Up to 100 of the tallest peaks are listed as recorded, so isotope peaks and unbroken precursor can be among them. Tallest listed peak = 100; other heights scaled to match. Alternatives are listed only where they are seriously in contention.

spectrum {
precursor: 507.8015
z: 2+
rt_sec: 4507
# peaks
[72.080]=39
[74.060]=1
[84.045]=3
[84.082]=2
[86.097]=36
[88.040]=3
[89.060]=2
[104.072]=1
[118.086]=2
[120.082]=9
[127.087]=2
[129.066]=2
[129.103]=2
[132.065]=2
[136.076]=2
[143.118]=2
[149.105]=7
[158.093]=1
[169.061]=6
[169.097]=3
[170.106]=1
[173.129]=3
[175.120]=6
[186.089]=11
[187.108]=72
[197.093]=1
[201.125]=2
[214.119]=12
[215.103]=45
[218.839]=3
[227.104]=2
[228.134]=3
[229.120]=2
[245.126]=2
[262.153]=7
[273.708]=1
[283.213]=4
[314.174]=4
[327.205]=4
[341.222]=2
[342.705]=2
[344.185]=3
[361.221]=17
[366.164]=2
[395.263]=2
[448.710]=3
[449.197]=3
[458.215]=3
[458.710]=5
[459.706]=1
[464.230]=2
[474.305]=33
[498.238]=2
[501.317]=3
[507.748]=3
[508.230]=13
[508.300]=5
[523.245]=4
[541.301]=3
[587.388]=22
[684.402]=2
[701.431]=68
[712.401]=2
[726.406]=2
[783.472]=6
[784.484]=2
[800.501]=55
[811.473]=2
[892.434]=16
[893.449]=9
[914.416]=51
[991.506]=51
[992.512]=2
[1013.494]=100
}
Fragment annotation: 175.120: y1 +R, 262.153: y2 +S, 361.221: y3 +V, 474.305: y4 +L, 587.388: y5 +L, 701.431: y6 +N, 800.501: y7 +V, 215.103: b2 +DV, 314.174: b3 +V, 541.301: b5 +NL, 158.093: y1-NH3, 245.126: y2-NH3, 684.402: y6-NH3, 342.705: y6-NH3²⁺, 783.472: y7-NH3, 197.093: b2-H2O, 88.040: a1, 187.108: a2, 214.119: VN internal, 228.134: NL internal, 327.205: VNL internal, 341.222: NLL internal, 72.080: imm. V, 86.097: imm. L/I
ID: DVVNLLVSR [secure]
Elemental formula: C44H79N13O14
Calculated monoisotopic mass: 1013.5869 Da
Precursor error: +1.5 ppm
Stretches of unproven order: D1-V2

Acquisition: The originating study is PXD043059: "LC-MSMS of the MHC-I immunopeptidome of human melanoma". Species of origin: Homo sapiens. Sample conditions: extract: MHC class I immunoprecipitated peptides. Digestion protocol: none (no protease). Measured on orbitrap.